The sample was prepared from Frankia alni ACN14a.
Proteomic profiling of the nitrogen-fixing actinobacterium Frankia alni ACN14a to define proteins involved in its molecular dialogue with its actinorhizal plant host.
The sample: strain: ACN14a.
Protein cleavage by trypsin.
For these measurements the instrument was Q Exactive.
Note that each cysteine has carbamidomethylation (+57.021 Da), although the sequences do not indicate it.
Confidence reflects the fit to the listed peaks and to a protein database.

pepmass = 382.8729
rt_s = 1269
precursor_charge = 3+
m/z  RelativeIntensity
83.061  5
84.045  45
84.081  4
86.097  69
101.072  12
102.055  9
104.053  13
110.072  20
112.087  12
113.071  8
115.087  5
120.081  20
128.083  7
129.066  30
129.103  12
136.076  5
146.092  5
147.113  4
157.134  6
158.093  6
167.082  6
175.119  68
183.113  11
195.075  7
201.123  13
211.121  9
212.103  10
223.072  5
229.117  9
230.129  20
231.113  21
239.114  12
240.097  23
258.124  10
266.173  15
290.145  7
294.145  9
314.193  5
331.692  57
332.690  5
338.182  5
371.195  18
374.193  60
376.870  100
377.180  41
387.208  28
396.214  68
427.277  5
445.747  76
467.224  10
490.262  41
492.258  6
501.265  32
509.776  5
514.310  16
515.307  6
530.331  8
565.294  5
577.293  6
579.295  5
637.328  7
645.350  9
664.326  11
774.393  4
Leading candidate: QQVEMSLRR (prob. 0.99)
Mods: none; Chemical formula: C46H83N17O15S; Monoisotopic mass: 1145.5975 Da; Mass error: -0.6 ppm; Explained intensity: 62%; Protein: Oxidoreductase, NAD(P)-binding domain (FRAAL1839, Q0RPP1); Position in protein: 125-133; Order not shown by the fragments: S6-R8
Fragment ions: y1 175.119, y4++ 266.173, y5++ 331.692, y6++ 396.214, y7++ 445.747, y8++ 509.776, y1-NH3 158.093, y2-NH3 314.193, y3-NH3 427.277, y4-NH3 514.310, y5-NH3 645.350, y6-NH3 774.393, y6-H2O++ 387.208, y8-NH3++ 501.265, b2-H2O 239.114, b2-NH3 240.097, b3-H2O 338.182, b4-H2O 467.224, a1 101.072, precursor-H2O+++ 376.870, int. SL-H2O 183.113, int. SL 201.123, int. VE 229.117, Imm-E-H2O 84.045, Imm-L/I 86.097, Imm-E 102.055, Imm-M 104.053, Imm-R-NH3 112.087